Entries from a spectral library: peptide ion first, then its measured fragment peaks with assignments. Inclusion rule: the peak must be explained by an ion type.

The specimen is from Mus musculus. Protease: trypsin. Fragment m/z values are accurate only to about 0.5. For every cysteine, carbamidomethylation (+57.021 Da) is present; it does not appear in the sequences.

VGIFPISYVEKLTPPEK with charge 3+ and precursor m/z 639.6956
157.12 24 b2
187.11 25 y3²⁺
259.08 23 y2-NH3
270.14 35 b3
470.31 100 y4
500.99 26 y13³⁺
571.33 24 y5
602.53 23 y10²⁺
645.98 30 y11²⁺
941.55 26 y8
1290.70 32 y11
1291.75 26 y11 isotope
Reliability: 99%

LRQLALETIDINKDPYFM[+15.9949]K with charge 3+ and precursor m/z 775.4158
294.18 24 y2
454.46 25 b8-H2O²⁺
463.37 22 b8²⁺
582.43 31 b5
695.57 38 b6
701.37 52 y5
702.41 26 y5 isotope
812.61 43 b14²⁺
816.48 20 y6
824.58 54 b7
825.49 27 b7 isotope
907.56 23 y15²⁺ or b8-H2O
925.65 43 b8
926.58 27 b8 isotope
1153.70 100 b10
1154.65 53 b10 isotope
1380.85 20 b12
Reliability: 99%

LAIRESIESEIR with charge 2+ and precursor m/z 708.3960
157.13 23 y1-H2O or a2
175.10 66 y1
288.26 100 y2
504.27 45 y4
633.35 22 y5
699.75 36 precursor-H2O²⁺
833.60 27 y7
912.64 35 b8
913.63 17 b8 isotope
962.50 32 y8
999.62 19 b9
1128.66 87 b10
1129.64 49 b10 isotope
1214.70 17 y10-NH3
Reliability: 99%